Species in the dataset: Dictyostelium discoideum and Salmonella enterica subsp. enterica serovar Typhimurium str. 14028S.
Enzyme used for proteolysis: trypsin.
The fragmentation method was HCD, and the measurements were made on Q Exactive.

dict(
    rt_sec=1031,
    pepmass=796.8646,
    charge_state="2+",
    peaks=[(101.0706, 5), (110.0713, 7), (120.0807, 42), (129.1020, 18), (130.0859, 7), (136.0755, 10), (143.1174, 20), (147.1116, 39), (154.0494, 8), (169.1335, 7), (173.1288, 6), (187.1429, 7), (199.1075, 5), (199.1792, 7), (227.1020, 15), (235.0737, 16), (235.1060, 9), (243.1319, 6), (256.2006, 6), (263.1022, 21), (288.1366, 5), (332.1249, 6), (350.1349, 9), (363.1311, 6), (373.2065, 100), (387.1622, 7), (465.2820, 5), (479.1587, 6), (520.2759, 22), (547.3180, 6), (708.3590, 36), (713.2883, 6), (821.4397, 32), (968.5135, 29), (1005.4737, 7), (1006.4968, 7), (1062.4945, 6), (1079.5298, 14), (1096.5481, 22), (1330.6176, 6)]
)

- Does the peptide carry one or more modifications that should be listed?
  Yes; oxidation on M4.

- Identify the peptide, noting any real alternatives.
  1. FDSM(+15.99)QFLSTFPEK - firm

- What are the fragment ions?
  101.07 imm Q, 120.08 imm F, 129.10 y1-H2O, 130.09 y1-NH3, 147.11 y1, 199.11 internal PE-CO, 227.10 internal PE, 235.07 internal SM(+15.99), 235.11 a2, 263.10 b2, 332.12 b3-H2O, 350.13 b3, 363.13 internal SM(+15.99)Q, 373.21 y3, 479.16 b4-H2O, 520.28 y4, 708.36 y6, 821.44 y7, 968.51 y8, 1079.53 y9-NH3, 1096.55 y9, 1330.62 y11

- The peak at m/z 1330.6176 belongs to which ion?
  m/z 1330.6176 is identified as y11, representing the last 11 residues (SMQFLSTFPEK), charge 1+.

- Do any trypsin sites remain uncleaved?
  None were missed.

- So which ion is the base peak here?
  m/z 373.2065 is y3: the last 3 residues (PEK), charge 1+.

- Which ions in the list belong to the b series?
  b2 and b3.